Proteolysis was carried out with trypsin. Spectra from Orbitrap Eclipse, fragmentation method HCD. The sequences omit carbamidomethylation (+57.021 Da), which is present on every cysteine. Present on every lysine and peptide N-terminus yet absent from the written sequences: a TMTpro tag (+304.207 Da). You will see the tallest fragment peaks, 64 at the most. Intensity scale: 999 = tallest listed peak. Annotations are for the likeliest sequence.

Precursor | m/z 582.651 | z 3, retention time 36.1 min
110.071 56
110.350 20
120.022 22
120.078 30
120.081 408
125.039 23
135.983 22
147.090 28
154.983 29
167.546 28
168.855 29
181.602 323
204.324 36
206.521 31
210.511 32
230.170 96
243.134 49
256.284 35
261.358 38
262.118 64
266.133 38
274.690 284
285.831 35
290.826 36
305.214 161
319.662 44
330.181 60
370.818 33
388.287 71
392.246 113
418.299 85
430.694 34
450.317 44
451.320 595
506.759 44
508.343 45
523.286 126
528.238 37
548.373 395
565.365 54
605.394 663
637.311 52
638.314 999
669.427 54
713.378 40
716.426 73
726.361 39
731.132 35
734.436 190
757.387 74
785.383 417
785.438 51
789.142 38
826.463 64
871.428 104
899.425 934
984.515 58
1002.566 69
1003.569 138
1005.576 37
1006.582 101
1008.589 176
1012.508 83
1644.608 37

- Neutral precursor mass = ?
  The neutral mass is 1744.931 Da, from (m/z − 1.00728) × 3.

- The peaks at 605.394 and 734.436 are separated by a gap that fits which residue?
  Gap 129.042: glutamate (E), residue mass 129.043.

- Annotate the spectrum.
  120.081 -> immonium F; 243.134 -> int LE; 262.118 -> int FN; 274.690 -> y2++; 305.214 -> tag ion; 392.246 -> b1; 451.320 -> y1; 523.286 -> b2; 548.373 -> y2; 605.394 -> y3; 638.314 -> b3; 716.426 -> y4-H2O; 734.436 -> y4; 757.387 -> a4; 785.383 -> b4; 871.428 -> a5; 899.425 -> b5; 984.515 -> a6; 1012.508 -> b6

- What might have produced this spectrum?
  1. SMDFNLEGPK	99%